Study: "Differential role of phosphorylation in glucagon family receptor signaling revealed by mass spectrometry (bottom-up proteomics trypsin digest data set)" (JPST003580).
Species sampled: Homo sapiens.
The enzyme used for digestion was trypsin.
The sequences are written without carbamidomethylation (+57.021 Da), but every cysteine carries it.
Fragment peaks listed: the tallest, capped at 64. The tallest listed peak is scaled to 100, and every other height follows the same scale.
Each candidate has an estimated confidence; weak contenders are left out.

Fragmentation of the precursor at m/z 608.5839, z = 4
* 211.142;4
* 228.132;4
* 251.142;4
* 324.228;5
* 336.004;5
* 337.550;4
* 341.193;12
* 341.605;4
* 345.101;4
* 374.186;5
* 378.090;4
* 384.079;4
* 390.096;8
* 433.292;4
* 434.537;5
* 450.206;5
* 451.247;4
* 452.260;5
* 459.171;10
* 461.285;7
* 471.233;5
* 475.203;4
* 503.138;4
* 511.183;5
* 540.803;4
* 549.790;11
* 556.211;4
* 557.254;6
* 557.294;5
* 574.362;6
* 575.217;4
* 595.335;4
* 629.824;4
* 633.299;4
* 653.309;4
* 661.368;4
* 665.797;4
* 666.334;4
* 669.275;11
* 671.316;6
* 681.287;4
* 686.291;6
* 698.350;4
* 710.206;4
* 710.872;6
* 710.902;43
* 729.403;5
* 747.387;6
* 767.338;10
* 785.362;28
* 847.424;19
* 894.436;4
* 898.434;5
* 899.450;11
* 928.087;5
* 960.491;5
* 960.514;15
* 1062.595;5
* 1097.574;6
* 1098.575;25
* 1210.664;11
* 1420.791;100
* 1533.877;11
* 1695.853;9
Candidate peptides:
* VLLDDDNLLPLLHLTIEYHGK (99%)
Modifications: none
Chemical formula: C112H179N27O33
Calculated mass: 2430.3159 Da
Error: -3.8 ppm
Matched intensity: 51%
Bonds covered: 10 of 20
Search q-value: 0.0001
From protein: Gamma-tubulin complex component 4 (TUBGCP4, Q9UGJ1)
Residues: 403-423
Precursor neutral mass: 2430.306 Da
Peak assignments: {"341.193": "y3", "633.299": "y5", "847.424": "y7", "960.514": "y8", "1097.574": "y9", "1210.664": "y10", "1420.791": "y12", "710.902": "y12(2+)", "1533.877": "y13", "671.316": "b6", "785.362": "b7", "653.309": "b6-H2O", "228.132": "int(NL)", "324.228": "int(LLP)", "459.171": "int(LDDD)", "461.285": "int(PLLH)"}